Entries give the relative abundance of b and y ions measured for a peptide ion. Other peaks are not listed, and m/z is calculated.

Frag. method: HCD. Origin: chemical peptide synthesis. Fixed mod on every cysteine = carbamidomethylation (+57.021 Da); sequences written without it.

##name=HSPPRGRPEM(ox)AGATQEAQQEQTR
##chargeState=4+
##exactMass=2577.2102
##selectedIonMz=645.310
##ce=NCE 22
175.12/1% (y1)
225.10/1% (b2)
276.17/3% (y2)
331.17/2% (y5++)
395.20/5% (y6++)
404.23/3% (y3)
430.71/3% (y7++)
487.91/1% (b14+++)
495.24/1% (y8++)
530.59/5% (b15+++)
533.27/9% (y4)
573.61/18% (b16+++)
597.28/22% (b17+++)
639.97/19% (b18+++)
645.31/100% (y11++)
645.31/100% (b12++)
661.33/14% (y5)
682.66/11% (b19+++)
725.67/4% (b20+++)
731.35/1% (b14++)
768.36/2% (b21+++)
789.38/11% (y6)
795.38/5% (b15++)
802.04/1% (b22+++)
859.91/8% (b16++)
860.42/11% (y7)
895.42/8% (b17++)
959.45/3% (b18++)
989.46/2% (y8)
END

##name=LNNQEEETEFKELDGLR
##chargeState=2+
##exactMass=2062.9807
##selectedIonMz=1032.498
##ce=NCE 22
175.12/14% (y1)
228.13/6% (b2)
342.18/3% (b3)
345.22/100% (y3)
460.25/11% (y4)
470.24/8% (b4)
573.34/17% (y5)
599.28/13% (b5)
702.38/20% (y6)
728.32/6% (b6)
830.47/11% (y7)
857.36/6% (b7)
861.91/10% (y14++)
918.93/29% (y15++)
975.96/14% (y16++)
977.54/24% (y8)
1087.45/10% (b9)
1106.58/12% (y9)
1207.63/21% (y10)
1234.52/6% (b10)
1336.67/10% (y11)
1465.72/17% (y12)
1491.66/6% (b12)
1594.76/10% (y13)
1719.77/40% (b14)
1889.88/4% (b16)
END

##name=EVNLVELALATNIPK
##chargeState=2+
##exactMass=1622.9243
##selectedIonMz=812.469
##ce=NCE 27
147.11/4% (y1)
229.12/9% (b2)
244.17/76% (y2)
343.16/54% (b3)
357.25/9% (y3)
414.25/1% (y8++)
456.25/65% (b4)
470.79/1% (y9++)
471.29/11% (y4)
555.31/26% (b5)
572.34/27% (y5)
584.85/1% (y11++)
643.38/39% (y6)
684.36/13% (b6)
756.46/41% (y7)
797.44/9% (b7)
827.50/51% (y8)
868.48/15% (b8)
940.58/35% (y9)
981.56/9% (b9)
1052.60/10% (b10)
1069.63/100% (y10)
1153.65/2% (b11)
1168.69/52% (y11)
1267.69/1% (b12)
1281.78/9% (y12)
1380.77/10% (b13)
1395.82/7% (y13)
END

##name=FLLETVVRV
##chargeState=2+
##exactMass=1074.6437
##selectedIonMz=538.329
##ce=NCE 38
118.09/1% (y1)
261.16/35% (b2)
274.19/6% (y2)
373.26/11% (y3)
374.24/2% (b3)
472.32/10% (y4)
573.37/46% (y5)
702.41/59% (y6)
815.50/100% (y7)
928.58/10% (y8)
END

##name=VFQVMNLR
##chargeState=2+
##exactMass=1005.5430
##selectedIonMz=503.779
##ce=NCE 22
175.12/43% (y1)
247.14/42% (b2)
288.20/19% (y2)
375.20/30% (b3)
380.71/36% (y6++)
454.24/39% (y7++)
474.27/12% (b4)
533.29/53% (y4)
632.35/88% (y5)
760.41/100% (y6)
END

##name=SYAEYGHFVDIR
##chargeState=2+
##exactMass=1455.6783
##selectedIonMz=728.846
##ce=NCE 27
175.12/5% (y1)
251.10/16% (b2)
288.20/100% (y2)
322.14/13% (b3)
393.72/2% (y6++)
403.23/5% (y3)
422.23/2% (y7++)
451.18/9% (b4)
502.30/5% (y4)
503.76/7% (y8++)
568.28/5% (y9++)
585.25/1% (b10++)
603.80/19% (y10++)
614.25/2% (b5)
649.37/10% (y5)
671.27/1% (b6)
685.33/3% (y11++)
786.43/9% (y6)
808.33/5% (b7)
843.45/21% (y7)
955.39/4% (b8)
1006.51/15% (y8)
1054.46/3% (b9)
1135.55/6% (y9)
1169.49/29% (b10)
1206.59/8% (y10)
1282.57/1% (b11)
END

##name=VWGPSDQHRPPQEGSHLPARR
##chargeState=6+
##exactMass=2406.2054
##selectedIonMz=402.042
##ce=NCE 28
175.12/36% (y1)
250.16/87% (y4++)
250.49/14% (y6+++)
286.15/31% (b2)
298.51/15% (y8+++)
306.70/34% (y5++)
375.23/16% (y6++)
416.56/7% (y11+++)
418.75/10% (y7++)
447.26/55% (y8++)
448.91/40% (y12+++)
499.31/82% (y4)
500.94/57% (y13+++)
511.78/57% (y9++)
527.26/28% (b5)
546.63/100% (y14+++)
575.81/9% (y10++)
589.32/37% (y15+++)
624.33/11% (y11++)
627.66/29% (y16+++)
656.67/81% (y17+++)
672.86/19% (y12++)
689.02/6% (y18+++)
END

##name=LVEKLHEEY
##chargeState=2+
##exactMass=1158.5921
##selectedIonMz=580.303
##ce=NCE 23
182.08/17% (y1)
213.16/39% (b2)
311.12/8% (y2)
342.20/8% (b3)
425.25/10% (b7++)
440.17/8% (y3)
470.30/2% (b4)
474.23/19% (y7++)
489.77/100% (b8++)
523.76/24% (y8++)
577.23/13% (y4)
583.38/9% (b5)
690.31/8% (y5)
720.44/20% (b6)
818.40/16% (y6)
849.48/22% (b7)
947.45/94% (y7)
978.53/6% (b8)
1046.52/11% (y8)
END

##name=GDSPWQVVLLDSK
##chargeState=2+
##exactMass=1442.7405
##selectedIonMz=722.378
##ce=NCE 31
147.11/15% (y1)
173.06/15% (b2)
234.14/91% (y2)
260.09/13% (b3)
349.17/63% (y3)
357.14/6% (b4)
462.26/50% (y4)
543.22/8% (b5)
544.31/8% (y9++)
575.34/71% (y5)
592.84/100% (y10++)
636.35/20% (y11++)
671.28/7% (b6)
674.41/89% (y6)
770.35/7% (b7)
773.48/92% (y7)
869.42/5% (b8)
901.54/84% (y8)
982.50/2% (b9)
1087.61/47% (y9)
1095.58/1% (b10)
1184.67/24% (y10)
1271.70/2% (y11)
END

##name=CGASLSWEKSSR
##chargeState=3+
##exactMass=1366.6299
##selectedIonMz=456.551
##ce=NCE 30
175.12/28% (y1)
218.06/27% (b2)
262.15/5% (y2)
289.10/19% (b3)
349.18/39% (y3)
396.70/27% (y6++)
440.22/81% (y7++)
477.28/62% (y4)
496.76/36% (y8++)
540.28/100% (y9++)
553.75/4% (b10++)
575.80/49% (y10++)
604.31/68% (y11++)
606.32/69% (y5)
792.40/32% (y6)
879.43/82% (y7)
992.52/6% (y8)
END

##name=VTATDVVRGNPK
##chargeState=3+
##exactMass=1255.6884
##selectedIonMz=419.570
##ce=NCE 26
147.11/5% (y1)
201.12/12% (b2)
244.17/8% (y2)
358.21/1% (y3)
385.24/5% (y7++)
415.23/1% (y4)
442.75/4% (y8++)
493.27/23% (y9++)
528.79/95% (y10++)
579.32/100% (y11++)
670.40/3% (y6)
769.47/1% (y7)
884.49/3% (y8)
985.54/2% (y9)
END

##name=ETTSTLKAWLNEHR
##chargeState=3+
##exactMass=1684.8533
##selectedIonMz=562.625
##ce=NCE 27
156.59/3% (y2++)
175.12/10% (y1)
231.10/15% (b2)
278.14/8% (y4++)
312.18/18% (y2)
334.68/12% (y5++)
427.72/5% (y6++)
441.22/14% (y3)
463.24/5% (y7++)
527.28/27% (y8++)
555.26/73% (y4)
583.83/40% (y9++)
634.35/48% (y10++)
668.35/33% (y5)
677.86/73% (y11++)
728.39/100% (y12++)
761.40/4% (b7)
778.91/16% (y13++)
832.44/3% (b8)
854.43/17% (y6)
925.46/16% (y7)
1018.52/2% (b9)
1053.56/5% (y8)
END

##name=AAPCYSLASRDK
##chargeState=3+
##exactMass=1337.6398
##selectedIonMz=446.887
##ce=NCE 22
143.08/13% (b2)
147.11/1% (y1)
288.66/1% (y5++)
418.24/1% (y3)
470.25/2% (y8++)
505.27/1% (y4)
550.26/6% (y9++)
576.31/2% (y5)
598.79/100% (y10++)
634.31/2% (y11++)
689.39/1% (y6)
776.43/1% (y7)
939.49/2% (y8)
END

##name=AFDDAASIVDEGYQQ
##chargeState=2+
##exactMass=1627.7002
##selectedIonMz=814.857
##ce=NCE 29
147.08/100% (y1)
219.11/13% (b2)
275.14/90% (y2)
334.14/14% (b3)
438.20/14% (y3)
449.17/25% (b4)
495.22/16% (y4)
520.20/38% (b5)
591.24/30% (b6)
624.26/13% (y5)
678.27/22% (b7)
739.29/23% (y6)
791.36/12% (b8)
838.36/35% (y7)
890.43/9% (b9)
951.44/7% (y8)
1005.45/6% (b10)
1038.47/6% (y9)
1134.49/3% (b11)
1191.52/7% (b12)
END